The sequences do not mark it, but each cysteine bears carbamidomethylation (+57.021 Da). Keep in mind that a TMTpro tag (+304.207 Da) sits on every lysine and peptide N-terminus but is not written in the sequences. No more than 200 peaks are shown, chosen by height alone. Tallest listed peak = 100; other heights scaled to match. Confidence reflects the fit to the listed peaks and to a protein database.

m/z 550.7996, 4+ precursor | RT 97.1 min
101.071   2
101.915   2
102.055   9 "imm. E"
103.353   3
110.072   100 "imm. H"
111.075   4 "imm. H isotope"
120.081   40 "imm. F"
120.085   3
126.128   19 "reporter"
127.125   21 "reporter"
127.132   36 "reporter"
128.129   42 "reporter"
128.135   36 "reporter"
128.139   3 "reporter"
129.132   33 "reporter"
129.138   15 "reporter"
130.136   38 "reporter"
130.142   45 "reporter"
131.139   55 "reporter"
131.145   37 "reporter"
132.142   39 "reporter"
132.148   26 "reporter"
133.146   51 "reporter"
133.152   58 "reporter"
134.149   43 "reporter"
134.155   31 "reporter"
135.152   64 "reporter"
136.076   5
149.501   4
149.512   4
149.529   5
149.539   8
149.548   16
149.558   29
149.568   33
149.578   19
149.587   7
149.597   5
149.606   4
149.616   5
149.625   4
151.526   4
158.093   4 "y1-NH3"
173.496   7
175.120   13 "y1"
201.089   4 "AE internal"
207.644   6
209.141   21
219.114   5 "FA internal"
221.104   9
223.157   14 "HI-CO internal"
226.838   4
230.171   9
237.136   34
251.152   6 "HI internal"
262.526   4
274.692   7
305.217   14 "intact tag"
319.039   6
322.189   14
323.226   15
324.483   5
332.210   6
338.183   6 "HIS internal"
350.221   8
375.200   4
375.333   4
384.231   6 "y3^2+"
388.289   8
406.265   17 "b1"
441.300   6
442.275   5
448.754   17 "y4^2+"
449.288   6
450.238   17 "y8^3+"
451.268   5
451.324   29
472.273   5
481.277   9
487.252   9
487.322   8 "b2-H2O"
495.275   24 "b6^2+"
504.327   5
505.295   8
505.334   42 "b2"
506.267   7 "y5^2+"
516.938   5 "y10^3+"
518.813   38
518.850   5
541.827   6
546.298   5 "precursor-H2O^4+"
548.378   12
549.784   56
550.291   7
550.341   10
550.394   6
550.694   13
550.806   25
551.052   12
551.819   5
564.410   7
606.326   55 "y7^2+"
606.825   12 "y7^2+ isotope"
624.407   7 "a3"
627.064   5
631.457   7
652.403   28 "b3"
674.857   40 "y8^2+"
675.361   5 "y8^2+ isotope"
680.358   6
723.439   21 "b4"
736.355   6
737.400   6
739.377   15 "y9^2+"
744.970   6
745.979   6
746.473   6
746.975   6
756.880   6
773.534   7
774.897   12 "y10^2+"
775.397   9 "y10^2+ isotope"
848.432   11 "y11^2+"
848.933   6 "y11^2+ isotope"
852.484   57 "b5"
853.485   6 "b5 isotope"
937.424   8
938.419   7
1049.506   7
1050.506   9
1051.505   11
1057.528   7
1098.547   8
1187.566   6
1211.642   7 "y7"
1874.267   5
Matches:
1. TVFAEHISDECKR - confident
Elemental formula: C83[13C]14H156N22[15N]4O29S
Precursor mass error: +4.1 ppm
Share of listed intensity explained: 64%
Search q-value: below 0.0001
Protein match: Large ribosomal subunit protein uL3 (Rpl3, P27659)
Protein positions: 104-116
Species: Mus musculus

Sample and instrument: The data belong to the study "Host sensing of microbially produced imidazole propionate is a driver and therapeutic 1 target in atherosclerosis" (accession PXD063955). Sample species: Mus musculus. The proteins underwent trypsin digestion. Acquisition details: instrument Orbitrap Fusion, fragmentation HCD.